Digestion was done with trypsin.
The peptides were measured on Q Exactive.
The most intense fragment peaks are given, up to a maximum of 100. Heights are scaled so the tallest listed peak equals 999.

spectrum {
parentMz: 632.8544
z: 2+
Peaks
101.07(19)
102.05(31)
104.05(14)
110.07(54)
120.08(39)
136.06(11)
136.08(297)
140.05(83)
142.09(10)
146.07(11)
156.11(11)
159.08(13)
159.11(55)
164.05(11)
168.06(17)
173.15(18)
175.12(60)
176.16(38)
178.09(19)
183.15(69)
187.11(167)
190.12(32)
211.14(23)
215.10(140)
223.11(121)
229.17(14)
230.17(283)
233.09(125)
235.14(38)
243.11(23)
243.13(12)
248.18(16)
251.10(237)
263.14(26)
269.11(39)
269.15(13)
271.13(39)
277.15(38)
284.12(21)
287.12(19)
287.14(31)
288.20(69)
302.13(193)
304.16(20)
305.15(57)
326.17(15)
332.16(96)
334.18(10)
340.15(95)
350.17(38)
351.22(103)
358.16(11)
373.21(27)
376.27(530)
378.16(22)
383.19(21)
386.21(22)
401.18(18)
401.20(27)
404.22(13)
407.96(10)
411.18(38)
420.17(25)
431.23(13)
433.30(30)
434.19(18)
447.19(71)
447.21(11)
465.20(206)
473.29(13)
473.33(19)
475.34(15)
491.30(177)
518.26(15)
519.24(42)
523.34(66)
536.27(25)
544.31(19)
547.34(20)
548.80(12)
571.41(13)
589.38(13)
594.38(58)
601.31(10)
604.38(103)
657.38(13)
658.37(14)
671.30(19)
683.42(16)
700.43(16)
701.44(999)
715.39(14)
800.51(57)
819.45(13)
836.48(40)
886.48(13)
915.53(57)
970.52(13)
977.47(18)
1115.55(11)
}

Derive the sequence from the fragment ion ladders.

For the precursor at m/z 632.8544 in charge state 2+, the neutral mass is 1263.694 Da.

We read the y series from the C-terminus, starting from water plus a proton (19.018):
y1 376.27: +357.25 = K(+229.16)
y2 491.30: +115.03 = D
y3 604.38: +113.08 = L/I
y4 701.44: +97.06 = P
y5 800.51: +99.07 = V
y6 915.53: +115.02 = D
The whole peptide (MH+) lies 349.17 above the last y ion, matching an unread stretch

b series, N-terminal end first, starting from the mass of a proton (1.007):
b2 251.10: +250.09 = a gap consistent with S + Y
b3 350.17: +99.07 = V
b4 465.20: +115.03 = D

Putting the steps together: [250.09]VDVPLDK(+229.16). This is not a full sequence. Mass does not tell L from I, so L stands for either.

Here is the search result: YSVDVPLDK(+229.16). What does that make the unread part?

250.09 Da is YS, whose residues add up to 250.095.
The peptide's calculated mass is 1263.691 Da.

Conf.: 99%
Peak labels:
* 136.08 = imm Y
* 159.11 = internal SV-CO
* 183.15 = internal PL-CO
* 187.11 = internal SV
* 211.14 = internal PL
* 215.10 = internal VD
* 223.11 = a2
* 230.17 = tag ion
* 233.09 = b2-H2O
* 251.10 = b2
* 284.12 = internal SVD-H2O
* 302.13 = internal SVD
* 326.17 = internal PLD
* 332.16 = b3-H2O
* 350.17 = b3
* 351.22 = y4^2+
* 376.27 = y1
* 401.20 = internal SVDV
* 447.19 = b4-H2O
* 465.20 = b4
* 473.29 = y2-H2O
* 491.30 = y2
* 604.38 = y3
* 683.42 = y4-H2O
* 701.44 = y4
* 800.51 = y5
* 915.53 = y6